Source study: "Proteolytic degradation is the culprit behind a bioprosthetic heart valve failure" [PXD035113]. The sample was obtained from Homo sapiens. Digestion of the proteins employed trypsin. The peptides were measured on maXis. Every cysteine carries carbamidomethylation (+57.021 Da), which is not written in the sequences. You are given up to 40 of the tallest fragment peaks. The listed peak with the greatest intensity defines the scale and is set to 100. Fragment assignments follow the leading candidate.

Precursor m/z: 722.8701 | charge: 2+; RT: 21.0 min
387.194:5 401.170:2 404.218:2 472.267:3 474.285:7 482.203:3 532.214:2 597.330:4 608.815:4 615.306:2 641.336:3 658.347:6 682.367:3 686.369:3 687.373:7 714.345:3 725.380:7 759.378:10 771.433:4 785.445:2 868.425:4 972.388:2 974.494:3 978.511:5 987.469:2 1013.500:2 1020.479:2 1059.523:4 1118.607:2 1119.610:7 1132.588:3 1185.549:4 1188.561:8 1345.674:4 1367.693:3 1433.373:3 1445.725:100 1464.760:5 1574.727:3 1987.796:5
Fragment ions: {"759.38": "b7", "474.29": "y4", "1185.55": "b11", "1345.67": "y12", "608.82": "y11^2", "714.35": "precursor-NH3^2", "686.37": "y6", "785.45": "y7", "401.17": "b4", "532.21": "b5"}
Suggested sequence: VEGDMKVPDVDIK
Confidence in the match: almost certain, 99%
Alternative assignments: -
Modified residues: none | Chemical formula: C62H105N15O22S | Monoisotopic mass: 1443.7279 Da | Cleavages seen: 8 of 12 | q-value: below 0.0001 | Source protein: Neuroblast differentiation-associated protein AHNAK (AHNAK, Q09666) | Location: 3116-3128 | Precursor neutral mass: 1443.726 Da